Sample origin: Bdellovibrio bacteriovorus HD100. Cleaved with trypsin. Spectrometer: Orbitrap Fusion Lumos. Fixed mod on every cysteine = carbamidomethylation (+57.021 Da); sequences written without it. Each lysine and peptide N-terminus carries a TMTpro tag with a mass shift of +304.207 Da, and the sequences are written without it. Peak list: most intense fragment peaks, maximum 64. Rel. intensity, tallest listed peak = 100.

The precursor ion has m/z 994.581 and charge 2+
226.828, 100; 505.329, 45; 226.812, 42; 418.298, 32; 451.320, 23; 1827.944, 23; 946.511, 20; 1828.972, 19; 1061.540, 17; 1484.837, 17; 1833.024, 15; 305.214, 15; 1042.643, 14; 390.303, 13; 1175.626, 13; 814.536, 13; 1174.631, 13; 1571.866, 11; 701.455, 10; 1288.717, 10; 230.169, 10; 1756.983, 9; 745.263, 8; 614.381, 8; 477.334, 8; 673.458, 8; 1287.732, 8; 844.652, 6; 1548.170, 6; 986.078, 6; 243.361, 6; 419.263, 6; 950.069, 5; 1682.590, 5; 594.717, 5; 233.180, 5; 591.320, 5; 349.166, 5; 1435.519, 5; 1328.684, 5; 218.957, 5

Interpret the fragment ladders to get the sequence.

A precursor at m/z 994.581 with charge 2+ means a neutral mass of 1987.147 Da.

y series, C-terminal residue first, counted from water plus a proton (19.018):
y1 451.320: +432.302 = K(+304.21)
y2 614.381: +163.061 = Y
y? 946.511: +332.130 = a stretch of undetermined residues
y? 1061.540: +115.029 = D
y? 1174.631: +113.091 = L/I
Remainder from the last y ion to MH+: 813.52 = a stretch of undetermined residues

b ladder as read from the N-terminus, with a proton (1.007) as the base:
b1 418.298: +417.291 = L/I with the terminal +304.21
b2 505.329: +87.031 = S
b4 701.455: +196.126 = a gap that may be P + V (this step gives no order)
b5 814.536: +113.081 = L/I
b7 1042.643: +228.107 = a gap that may be D + L/I, or E + V, or M + P (this step gives no order)
b? 1287.732: +245.089 = a gap that may be M + N (this step gives no order)
From the last b ion to the whole peptide (MH+ - H2O): 682.41 = a stretch of undetermined residues

From b 1287.732, y 614.381 and the neutral mass: 87.05 = S

Putting the steps together: LS<gap 196.126>LLD<gap 245.089>SYK. This is not a full sequence. I and L are not distinguished.

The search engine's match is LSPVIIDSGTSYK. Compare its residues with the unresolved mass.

196.126: PV, 196.121 by calculation
245.089: SGT, 245.101 by calculation
Calculated mass 1987.149 Da; observed 1987.147 Da.

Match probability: 0.99
Identified fragments:
- 305.21: tag ion
- 390.30: a1
- 418.30: b1
- 451.32: y1
- 477.33: a2
- 505.33: b2
- 614.38: y2
- 673.46: a4
- 701.46: b4
- 814.54: b5
- 946.51: y6
- 986.08: prec-NH3²⁺
- 1042.64: b7
- 1061.54: y7
- 1174.63: y8
- 1175.63: y8 M+1
- 1287.73: b10